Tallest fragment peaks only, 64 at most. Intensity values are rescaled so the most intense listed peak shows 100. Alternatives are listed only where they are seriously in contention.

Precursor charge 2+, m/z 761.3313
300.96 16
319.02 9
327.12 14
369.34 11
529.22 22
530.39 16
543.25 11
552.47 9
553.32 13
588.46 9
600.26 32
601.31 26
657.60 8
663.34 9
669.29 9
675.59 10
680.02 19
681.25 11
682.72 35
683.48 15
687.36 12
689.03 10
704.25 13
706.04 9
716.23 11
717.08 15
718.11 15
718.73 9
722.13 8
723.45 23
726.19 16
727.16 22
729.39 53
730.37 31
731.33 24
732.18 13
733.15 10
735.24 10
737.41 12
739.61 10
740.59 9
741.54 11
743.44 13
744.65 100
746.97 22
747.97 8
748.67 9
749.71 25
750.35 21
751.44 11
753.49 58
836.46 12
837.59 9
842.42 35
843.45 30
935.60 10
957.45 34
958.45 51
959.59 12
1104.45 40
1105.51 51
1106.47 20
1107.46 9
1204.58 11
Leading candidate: ASC[Carbamidomethyl]VFDIEAC[Carbamidomethyl]H[Carbamidomethyl]R 70%
Peak identities:
ion	m/z
y2	369.34
y3	529.22
y4	600.26
y5	729.39
y6	842.42
y7	957.45
y8	1104.45
y10++	682.72
b3	319.02
y5 isotope	730.37

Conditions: Species: Mus musculus. Sample conditions: strain: Neuro2A; material: cells; extract: anti-FLAG immunoprecipitate, SDS-PAGE separated. Cleavage enzyme: trypsin. The peptides were measured on LTQ Orbitrap. The fragment scans are low resolution (about ±0.5 m/z).